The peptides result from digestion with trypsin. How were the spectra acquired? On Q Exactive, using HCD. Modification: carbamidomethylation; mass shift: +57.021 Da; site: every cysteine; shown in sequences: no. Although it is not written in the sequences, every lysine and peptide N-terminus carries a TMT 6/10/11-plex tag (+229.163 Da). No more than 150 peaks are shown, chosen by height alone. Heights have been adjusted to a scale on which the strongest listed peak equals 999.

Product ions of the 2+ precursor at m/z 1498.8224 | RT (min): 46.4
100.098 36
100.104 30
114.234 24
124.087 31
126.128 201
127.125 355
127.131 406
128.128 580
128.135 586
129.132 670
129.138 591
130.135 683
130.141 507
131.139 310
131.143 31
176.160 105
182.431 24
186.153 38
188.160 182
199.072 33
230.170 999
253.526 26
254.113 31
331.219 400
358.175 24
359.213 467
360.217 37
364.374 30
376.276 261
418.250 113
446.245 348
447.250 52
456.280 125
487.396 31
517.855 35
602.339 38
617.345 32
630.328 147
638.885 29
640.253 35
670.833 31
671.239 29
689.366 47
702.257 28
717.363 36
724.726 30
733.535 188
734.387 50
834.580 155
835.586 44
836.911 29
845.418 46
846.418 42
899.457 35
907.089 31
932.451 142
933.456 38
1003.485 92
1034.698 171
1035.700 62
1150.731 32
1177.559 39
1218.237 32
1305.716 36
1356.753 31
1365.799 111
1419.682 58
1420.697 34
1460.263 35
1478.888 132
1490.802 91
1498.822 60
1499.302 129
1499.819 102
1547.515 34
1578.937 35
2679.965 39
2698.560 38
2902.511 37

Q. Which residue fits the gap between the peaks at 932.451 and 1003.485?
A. A residue mass of 71.037, that of alanine (A), matches the observed gap of 71.034.

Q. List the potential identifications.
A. ESPSSQSASSLEVLSEDTVTKK (99%)

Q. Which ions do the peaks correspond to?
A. 376.28 = y1; 733.54 = y2; 834.58 = y3; 1034.70 = y5; 1365.80 = y8; 1478.89 = y9; 359.21 = b1; 446.25 = b2; 630.33 = b4; 717.36 = b5; 845.42 = b6; 932.45 = b7; 1003.49 = b8; 1177.56 = b10; 1419.68 = b12; 331.22 = a1; 418.25 = a2; 602.34 = a4; 689.37 = a5; 1498.82 = prec^2; 230.17 = whole tag; 126.13 = tag reporter; 127.13 = tag reporter; 127.13 = tag reporter; 128.13 = tag reporter; 128.14 = tag reporter; 129.13 = tag reporter; 129.14 = tag reporter; 130.14 = tag reporter; 130.14 = tag reporter; 131.14 = tag reporter; 131.14 = tag reporter; 360.22 = b1 M+1; 447.25 = b2 M+1; 835.59 = y3 M+1; 846.42 = b6 M+1; 933.46 = b7 M+1; 1035.70 = y5 M+1; 1420.70 = b12 M+1

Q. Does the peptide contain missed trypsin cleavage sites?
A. Cleavage was missed after K21, for a total of 1.

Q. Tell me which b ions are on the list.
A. b1, b2, b4, b5, b6, b7, b8, b10 and b12.

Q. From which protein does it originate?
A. Nascent polypeptide-associated complex subunit alpha, muscle-specific form (Naca, P70670), residues 518 to 539.

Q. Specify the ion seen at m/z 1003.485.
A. It is b8 at m/z 1003.485: the first 8 residues (ESPSSQSA), charge 1+.